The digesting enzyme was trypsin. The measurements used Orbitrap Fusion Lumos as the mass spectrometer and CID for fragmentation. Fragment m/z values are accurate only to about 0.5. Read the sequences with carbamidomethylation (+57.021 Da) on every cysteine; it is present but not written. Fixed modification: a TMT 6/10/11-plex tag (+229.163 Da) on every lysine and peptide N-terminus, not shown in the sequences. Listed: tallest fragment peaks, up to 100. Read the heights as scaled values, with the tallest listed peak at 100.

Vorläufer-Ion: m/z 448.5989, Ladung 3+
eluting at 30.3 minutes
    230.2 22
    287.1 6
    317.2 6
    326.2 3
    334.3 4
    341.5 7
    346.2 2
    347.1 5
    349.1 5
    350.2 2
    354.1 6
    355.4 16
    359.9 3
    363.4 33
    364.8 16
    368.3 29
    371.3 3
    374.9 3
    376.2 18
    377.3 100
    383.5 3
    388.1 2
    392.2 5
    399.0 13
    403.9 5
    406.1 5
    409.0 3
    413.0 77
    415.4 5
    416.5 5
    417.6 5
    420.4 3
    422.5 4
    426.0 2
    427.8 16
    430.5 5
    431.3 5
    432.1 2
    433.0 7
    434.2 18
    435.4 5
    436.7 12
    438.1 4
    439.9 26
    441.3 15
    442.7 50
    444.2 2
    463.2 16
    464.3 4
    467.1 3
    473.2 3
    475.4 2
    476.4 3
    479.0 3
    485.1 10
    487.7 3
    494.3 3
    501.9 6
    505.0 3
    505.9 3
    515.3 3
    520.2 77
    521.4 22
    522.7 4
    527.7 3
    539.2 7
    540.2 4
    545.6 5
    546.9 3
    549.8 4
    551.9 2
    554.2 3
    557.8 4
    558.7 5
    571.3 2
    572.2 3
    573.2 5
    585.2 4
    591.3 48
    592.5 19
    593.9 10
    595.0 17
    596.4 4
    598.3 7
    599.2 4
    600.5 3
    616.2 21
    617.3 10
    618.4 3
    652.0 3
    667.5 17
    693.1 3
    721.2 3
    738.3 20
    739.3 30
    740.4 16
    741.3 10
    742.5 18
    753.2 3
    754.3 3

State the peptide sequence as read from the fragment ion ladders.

For the precursor at m/z 448.5989 in charge state 3+, the neutral mass is 1342.775 Da.

y ions read from the C-terminal end; the starting point is water plus a proton (19.018):
y1 376.2: +357.2 = K(+229.16)
y2 463.2: +87.0 = S
y3 520.2: +57.0 = G
y4 591.3: +71.1 = A
Delta mass, final y ion to intact peptide (MH+): 752.5 = residues left unassigned

b ladder as read from the N-terminus, with a proton (1.007) as the base:
b2 515.3: +514.3 = tentatively E + R, or V + W, after taking off the terminal +229.16, order unknown
b3 616.2: +100.9 = T

Between the cleavages of b 616.2 and y 591.3, by the precursor mass: 137.3 = H

From these steps alone: [514.3 Da]THAGSK.

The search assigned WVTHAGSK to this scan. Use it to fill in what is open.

514.3: [TMT6plex]-WV, 514.311 by calculation
Total: 1342.776 Da calculated, 1342.775 Da from the precursor.

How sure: almost certain, 99%
Identified fragments: 377.3 b4²⁺; 413.0 b5²⁺; 520.2 y3; 442.7 prec-H2O³⁺; 591.3 y4; 368.3 b4-H2O²⁺; 521.4 y3 isotope; 616.2 b3; 376.2 y1; 463.2 y2; 364.8 y5²⁺; 441.3 b6²⁺; 617.3 b3 isotope; 464.3 y2 isotope; 515.3 b2